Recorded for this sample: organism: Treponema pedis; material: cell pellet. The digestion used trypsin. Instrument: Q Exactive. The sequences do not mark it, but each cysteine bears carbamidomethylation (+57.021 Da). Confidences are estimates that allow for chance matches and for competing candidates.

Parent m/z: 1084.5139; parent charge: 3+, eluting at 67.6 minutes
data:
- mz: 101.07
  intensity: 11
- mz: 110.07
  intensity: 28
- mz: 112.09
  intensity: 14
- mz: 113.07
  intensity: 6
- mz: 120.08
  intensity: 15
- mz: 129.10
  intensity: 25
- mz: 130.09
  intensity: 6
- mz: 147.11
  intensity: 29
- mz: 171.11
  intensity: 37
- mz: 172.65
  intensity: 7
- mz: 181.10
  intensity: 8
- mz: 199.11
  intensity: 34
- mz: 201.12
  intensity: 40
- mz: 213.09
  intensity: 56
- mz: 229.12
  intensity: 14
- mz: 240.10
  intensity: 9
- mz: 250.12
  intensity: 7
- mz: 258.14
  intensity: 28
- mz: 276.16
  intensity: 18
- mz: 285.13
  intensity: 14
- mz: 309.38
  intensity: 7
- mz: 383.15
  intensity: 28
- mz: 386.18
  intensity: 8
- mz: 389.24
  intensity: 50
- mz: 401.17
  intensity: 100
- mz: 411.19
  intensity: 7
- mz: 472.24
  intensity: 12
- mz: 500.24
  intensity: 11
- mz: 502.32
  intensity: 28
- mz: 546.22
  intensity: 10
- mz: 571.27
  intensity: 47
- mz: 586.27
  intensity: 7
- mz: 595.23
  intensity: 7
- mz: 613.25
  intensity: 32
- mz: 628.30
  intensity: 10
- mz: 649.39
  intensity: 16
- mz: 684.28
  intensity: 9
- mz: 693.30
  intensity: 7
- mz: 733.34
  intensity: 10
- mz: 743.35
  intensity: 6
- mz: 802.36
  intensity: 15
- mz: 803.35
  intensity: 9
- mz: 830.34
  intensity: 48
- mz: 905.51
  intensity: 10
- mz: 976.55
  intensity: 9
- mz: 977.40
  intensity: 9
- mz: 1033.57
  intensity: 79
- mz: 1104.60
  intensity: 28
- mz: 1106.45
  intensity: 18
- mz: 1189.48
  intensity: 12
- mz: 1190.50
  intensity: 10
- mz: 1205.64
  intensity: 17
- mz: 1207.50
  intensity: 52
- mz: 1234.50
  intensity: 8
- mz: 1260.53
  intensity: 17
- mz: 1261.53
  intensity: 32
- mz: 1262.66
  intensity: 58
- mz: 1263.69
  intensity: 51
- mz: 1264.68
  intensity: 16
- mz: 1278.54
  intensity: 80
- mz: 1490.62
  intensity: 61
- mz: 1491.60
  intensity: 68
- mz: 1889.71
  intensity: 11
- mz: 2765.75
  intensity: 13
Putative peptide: DLGMEFHFETAPDPTSDVGTAGAQQFILEK (very strong)
Modified residues: none; Elemental formula: C144H215N35O49S; Monoisotopic mass: 3250.5129 Da; Precursor mass error: +2.2 ppm; Bonds covered: 20 of 29; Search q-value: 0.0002; From protein: Lipoprotein (TPE_2481, S6A1W7); Location: 202-231; Precursor neutral mass: 3250.520 Da; Order taken from the database: D1-L2, G3-E5, P12-D13, P14-V18
What each peak is:
101.07,immonium Q
110.07,immonium H
120.08,immonium F
129.10,y_1-H2O
130.09,y_1-NH3
147.11,y_1
171.11,int. LG
181.10,int. PT-H2O
199.11,int. PT
201.12,a_2
213.09,int. PD
229.12,b_2
258.14,a_3
276.16,y_2
285.13,int. FH
389.24,y_3
401.17,int. DPTS
411.19,int. PDPT
502.32,y_4
546.22,b_5
613.25,int. PDPTSD
649.39,y_5
693.30,b_6
802.36,a_7
830.34,b_7
905.51,y_7
976.55,y_8
977.40,b_8
1033.57,y_9
1104.60,y_10
1106.45,b_9
1189.48,b_10-H2O
1205.64,y_11
1207.50,b_10
1260.53,b_11-H2O
1262.66,y_12
1278.54,b_11
1490.62,b_13